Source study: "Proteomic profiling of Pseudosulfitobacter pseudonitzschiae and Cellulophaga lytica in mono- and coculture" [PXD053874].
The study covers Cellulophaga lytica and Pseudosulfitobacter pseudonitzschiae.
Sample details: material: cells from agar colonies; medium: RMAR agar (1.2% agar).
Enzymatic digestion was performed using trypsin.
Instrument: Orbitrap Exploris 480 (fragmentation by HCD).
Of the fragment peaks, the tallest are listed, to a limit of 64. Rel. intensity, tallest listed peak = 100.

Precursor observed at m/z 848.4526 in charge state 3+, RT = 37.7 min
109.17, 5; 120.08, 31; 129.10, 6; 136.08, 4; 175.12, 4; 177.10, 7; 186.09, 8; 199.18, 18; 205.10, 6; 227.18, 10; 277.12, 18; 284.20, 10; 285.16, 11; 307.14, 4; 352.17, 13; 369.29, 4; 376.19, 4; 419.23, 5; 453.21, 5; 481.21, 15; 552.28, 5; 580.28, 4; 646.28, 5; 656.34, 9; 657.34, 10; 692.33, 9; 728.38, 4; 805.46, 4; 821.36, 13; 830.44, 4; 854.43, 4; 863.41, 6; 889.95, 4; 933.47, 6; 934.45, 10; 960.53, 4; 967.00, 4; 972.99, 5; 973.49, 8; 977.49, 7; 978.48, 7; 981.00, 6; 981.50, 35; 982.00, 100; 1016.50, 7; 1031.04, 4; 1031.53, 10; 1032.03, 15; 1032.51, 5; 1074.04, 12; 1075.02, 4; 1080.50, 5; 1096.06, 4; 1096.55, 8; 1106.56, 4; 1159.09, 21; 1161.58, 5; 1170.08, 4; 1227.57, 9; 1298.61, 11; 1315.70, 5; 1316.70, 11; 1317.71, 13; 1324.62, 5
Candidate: LLGIDVETKHIYNLIETGDNGTK
Est. probability: 0.99
Chemical formula: C112H183N29O38 | Matched intensity: 22% | Cleavages seen: 10 of 22 | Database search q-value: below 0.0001 | Protein match: Outer membrane lipoprotein carrier protein LolA (Celly_3035, F0RDB0) | Taxon: Cellulophaga lytica | Neutral mass: 2542.336 Da
Identified fragments:
* 129.10 = y1-H2O
* 136.08 = Imm-Y
* 199.18 = a2
* 227.18 = b2
* 284.20 = b3
* 419.23 = y4
* 692.33 = y7
* 805.46 = b14 2+
* 821.36 = y8
* 934.45 = y9
* 967.00 = y17 2+
* 1074.04 = y19 2+
* 1159.09 = y21 2+
* 1161.58 = y11
* 1324.62 = y12